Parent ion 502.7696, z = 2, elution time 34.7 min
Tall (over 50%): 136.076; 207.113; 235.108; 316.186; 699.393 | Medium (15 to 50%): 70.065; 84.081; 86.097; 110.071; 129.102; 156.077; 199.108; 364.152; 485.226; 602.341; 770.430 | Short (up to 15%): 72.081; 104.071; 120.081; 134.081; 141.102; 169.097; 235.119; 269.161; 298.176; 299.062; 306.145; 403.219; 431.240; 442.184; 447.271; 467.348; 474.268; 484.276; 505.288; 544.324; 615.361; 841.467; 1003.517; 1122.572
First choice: YAAPPHVIH, probability 99%
Mods: none
Calculated monoisotopic mass: 1003.5240 Da
Error: +0.7 ppm
Cleavages seen: 7 of 8
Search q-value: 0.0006
Matched peaks:
- 156.077: y1+
- 269.161: y2+
- 505.288: y4+
- 602.341: y5+
- 699.393: y6+
- 770.430: y7+
- 841.467: y8+
- 235.108: b2+
- 306.145: b3+
- 207.113: a2+
- 141.102: int AP-CO
- 169.097: int AP
- 235.119: int PH
- 431.240: int PPHV
- 447.271: int PHVI
- 544.324: int PPHVI
- 70.065: Imm-P
- 72.081: Imm-V
- 86.097: Imm-L/I
- 110.071: Imm-H
- 136.076: Imm-Y

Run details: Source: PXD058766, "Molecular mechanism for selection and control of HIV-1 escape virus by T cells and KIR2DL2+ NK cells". The study covers Homo sapiens and Human immunodeficiency virus 1. The sample: strain: CD4.221-C*12:02; material: B lymphoblastoid cells; treatment: HIV-1 NL4-3 PolV472A infection; genotype: virus Pol V472A mutant; time: 3 days post infection; extract: HLA class I peptides (W6/32 immunoprecipitation); fraction: odd fraction pool. Digestion: none; peptides measured without protease treatment. Instrument: Q Exactive HF.